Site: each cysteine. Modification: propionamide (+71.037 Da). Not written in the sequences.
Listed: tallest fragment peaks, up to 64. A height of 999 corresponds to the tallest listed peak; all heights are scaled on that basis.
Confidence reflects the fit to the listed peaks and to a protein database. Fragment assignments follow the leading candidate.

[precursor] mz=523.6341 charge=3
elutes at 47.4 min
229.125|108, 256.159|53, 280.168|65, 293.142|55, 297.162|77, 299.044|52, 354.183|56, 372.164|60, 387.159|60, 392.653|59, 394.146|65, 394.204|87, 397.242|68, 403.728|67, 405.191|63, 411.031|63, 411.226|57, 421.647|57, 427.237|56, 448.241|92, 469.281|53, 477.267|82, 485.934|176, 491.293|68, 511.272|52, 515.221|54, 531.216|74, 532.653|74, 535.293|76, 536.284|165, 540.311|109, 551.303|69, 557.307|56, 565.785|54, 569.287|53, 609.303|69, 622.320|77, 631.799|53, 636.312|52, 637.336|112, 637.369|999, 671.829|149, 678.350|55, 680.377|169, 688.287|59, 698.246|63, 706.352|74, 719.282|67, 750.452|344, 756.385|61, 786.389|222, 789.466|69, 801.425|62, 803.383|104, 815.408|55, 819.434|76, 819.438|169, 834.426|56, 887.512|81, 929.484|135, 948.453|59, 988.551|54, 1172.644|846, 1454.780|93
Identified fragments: b3-H2O (280.168), b4 (397.242), y5 (469.281), y15+++ (485.934), internal PSTHL (536.284), y6 (540.311), y7 (637.369), y8 (750.452), b8-H2O (801.425), b8 (819.438), y9 (887.512), y10 (988.551), y12 (1172.644)
Candidate peptides:
1. LPSVPSTHLPAGPAPK [very likely, 90%]
Molecular formula: C72H117N19O20
Monoisotopic mass: 1567.8722 Da
Mass error: +5.2 ppm
Bond coverage: 8 of 15
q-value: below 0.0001
From protein: Charged multivesicular body protein 4a (CHMP4A, Q9BY43)
Protein positions: 191-206
Neutral mass: 1567.880 Da
Order not shown by the fragments: P2-V4, P5-S6, G12-K16

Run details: The specimen is from Homo sapiens. Experimental condition: material: cerebral cortex; clinical group: chronic traumatic encephalopathy; extract: sarkosyl-insoluble fraction. Proteolysis: trypsin. Spectra were acquired on timsTOF Pro.